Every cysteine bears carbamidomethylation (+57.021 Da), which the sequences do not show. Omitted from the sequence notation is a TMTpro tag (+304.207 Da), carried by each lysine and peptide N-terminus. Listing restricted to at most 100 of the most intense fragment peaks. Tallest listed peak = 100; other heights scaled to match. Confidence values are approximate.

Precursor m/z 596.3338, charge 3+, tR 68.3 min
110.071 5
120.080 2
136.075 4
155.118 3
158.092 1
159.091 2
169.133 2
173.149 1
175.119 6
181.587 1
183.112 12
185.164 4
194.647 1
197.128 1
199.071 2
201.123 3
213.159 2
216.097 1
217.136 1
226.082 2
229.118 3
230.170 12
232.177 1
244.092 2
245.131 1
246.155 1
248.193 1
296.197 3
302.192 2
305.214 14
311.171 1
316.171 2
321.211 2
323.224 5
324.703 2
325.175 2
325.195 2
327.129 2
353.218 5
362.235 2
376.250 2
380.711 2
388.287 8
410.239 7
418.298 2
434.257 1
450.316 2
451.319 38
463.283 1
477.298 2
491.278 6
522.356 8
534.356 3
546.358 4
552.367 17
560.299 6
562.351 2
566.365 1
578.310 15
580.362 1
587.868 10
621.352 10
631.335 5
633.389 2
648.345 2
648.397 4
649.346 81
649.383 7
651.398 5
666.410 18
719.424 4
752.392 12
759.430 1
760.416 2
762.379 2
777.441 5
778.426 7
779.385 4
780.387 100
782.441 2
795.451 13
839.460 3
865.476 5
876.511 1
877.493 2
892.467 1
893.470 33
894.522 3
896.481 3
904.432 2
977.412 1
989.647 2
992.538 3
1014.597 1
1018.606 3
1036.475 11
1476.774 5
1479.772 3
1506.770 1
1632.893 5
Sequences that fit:
1. GESAMLVENTK - 0.99
Elemental formula: C64[13C]14H133N15[15N]4O25S
Matched intensity: 68%
Bond coverage: 10 of 10
Protein: Reticulon-4 (Rtn4, Q99P72)
Location: 294-304
Measured neutral mass: 1785.980 Da
What each peak is: 185.164 -> internal LV-CO | 201.123 -> internal VE-CO | 213.159 -> internal LV | 216.097 -> internal NT | 217.136 -> internal ML-CO | 226.082 -> internal EN-H2O | 229.118 -> internal VE | 244.092 -> internal EN | 245.131 -> internal ML | 305.214 -> tag ion | 324.703 -> y3-H2O++ | 325.195 -> y3-NH3++ | 362.235 -> b1 | 451.319 -> y1 | 463.283 -> a2 | 491.278 -> b2 | 534.356 -> y2-H2O | 552.367 -> y2 | 560.299 -> b3-H2O | 578.310 -> b3 | 621.352 -> a4 | 631.335 -> b4-H2O | 648.397 -> y3-H2O | 649.346 -> b4 | 649.383 -> y3-NH3 | 666.410 -> y3 | 752.392 -> a5 | 762.379 -> b5-H2O | 777.441 -> y4-H2O | 778.426 -> y4-NH3 | 780.387 -> b5 | 795.451 -> y4 | 865.476 -> a6 | 876.511 -> y5-H2O | 877.493 -> y5-NH3 | 893.470 -> b6 | 894.522 -> y5 | 992.538 -> b7

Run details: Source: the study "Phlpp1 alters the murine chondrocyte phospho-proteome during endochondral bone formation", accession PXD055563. Species of origin: Mus musculus. Conditions of this sample: material: chondrocytes; extract: total protein (unenriched); fraction: 12. Enzyme used for proteolysis: trypsin. Which instrument? Orbitrap Fusion Lumos.